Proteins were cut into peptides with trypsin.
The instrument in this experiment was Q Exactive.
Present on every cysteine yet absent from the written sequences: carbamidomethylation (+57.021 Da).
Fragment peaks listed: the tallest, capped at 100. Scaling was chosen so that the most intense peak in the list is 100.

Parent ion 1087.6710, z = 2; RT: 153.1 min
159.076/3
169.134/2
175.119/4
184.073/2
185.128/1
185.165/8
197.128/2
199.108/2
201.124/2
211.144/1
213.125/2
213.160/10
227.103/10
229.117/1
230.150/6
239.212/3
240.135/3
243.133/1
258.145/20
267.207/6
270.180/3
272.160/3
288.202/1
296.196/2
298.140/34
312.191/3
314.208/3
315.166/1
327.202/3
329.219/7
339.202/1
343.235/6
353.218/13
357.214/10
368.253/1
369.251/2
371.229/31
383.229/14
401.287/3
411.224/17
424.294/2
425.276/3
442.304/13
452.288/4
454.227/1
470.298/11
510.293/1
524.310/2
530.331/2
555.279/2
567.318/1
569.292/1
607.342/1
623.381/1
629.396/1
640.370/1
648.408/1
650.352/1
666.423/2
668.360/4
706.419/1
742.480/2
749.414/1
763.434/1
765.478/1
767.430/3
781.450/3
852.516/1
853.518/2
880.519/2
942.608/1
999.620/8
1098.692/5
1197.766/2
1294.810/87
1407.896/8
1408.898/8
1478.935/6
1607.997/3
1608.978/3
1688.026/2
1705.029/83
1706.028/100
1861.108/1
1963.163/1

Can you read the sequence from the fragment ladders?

A neutral mass of 2173.327 Da follows from the precursor at m/z 1087.6710 with charge 2+.

y series, C-terminal end first, starting from the mass of water plus a proton (19.018):
y1 175.119: +156.101 = R
y2 288.202: +113.083 = L/I
y3 401.287: +113.085 = L/I
y4 530.331: +129.044 = E
y5 629.396: +99.065 = V
y6 742.480: +113.084 = L/I
y8 942.608: +200.128 = perhaps L/I + S, or T + V (order unknown)
y9 999.620: +57.012 = G
y10 1098.692: +99.072 = V
y11 1197.766: +99.074 = V
y12 1294.810: +97.044 = P
y13 1407.896: +113.086 = L/I
y14 1478.935: +71.039 = A
y16 1705.029: +226.094 = perhaps E + P (order unknown)
y18 1861.108: +156.079 = perhaps G + V (order unknown)
Remainder from the last y ion to MH+: 313.23 = a stretch of undetermined residues

The b series goes from the N-terminus, and its starting value is a proton (1.007):
b2 213.160: +212.153 = perhaps L/I + V (order unknown)
b3 314.208: +101.048 = T
b4 371.229: +57.021 = G
b5 470.298: +99.069 = V
b 767.430: +297.132 = a stretch of undetermined residues
b 880.519: +113.089 = L/I

From these steps alone: {212.153}TGV{226.094}ALPVVG{200.128}LVELLR. I and L are not distinguished.

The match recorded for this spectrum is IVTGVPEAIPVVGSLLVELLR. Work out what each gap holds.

212.153 = IV (calculated 212.152)
226.094 = PE (calculated 226.095)
200.128 = SL (calculated 200.116)
Its calculated mass is 2173.309 Da, and the precursor gives 2173.327.

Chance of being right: 0.99
What each peak is:
  159.076 TG internal
  169.134 VP-28 internal
  175.119 y1
  185.128 AI internal
  185.165 a2
  197.128 VP internal
  199.108 PE-28 internal
  201.124 VT internal
  211.144 IP internal
  213.160 b2
  227.103 PE internal
  229.117 VE internal
  240.135 VTG-18 internal
  243.133 EL internal
  258.145 VTG internal
  288.202 y2
  296.196 b3-18
  298.140 PEA internal
  314.208 b3
  343.235 a4
  353.218 b4-18
  357.214 VTGV internal
  371.229 b4
  401.287 y3
  411.224 PEAI internal
  442.304 a5
  452.288 b5-18
  470.298 b5
  530.331 y4
  607.342 PEAIPV internal
  629.396 y5
  742.480 y6
  749.414 b8-18
  767.430 b8
  852.516 a9
  880.519 b9
  942.608 y8
  999.620 y9
  1098.692 y10
  1197.766 y11
  1294.810 y12
  1407.896 y13
  1408.898 y13 iso1
  1478.935 y14
  1705.029 y16
  1706.028 y16 iso1
  1861.108 y18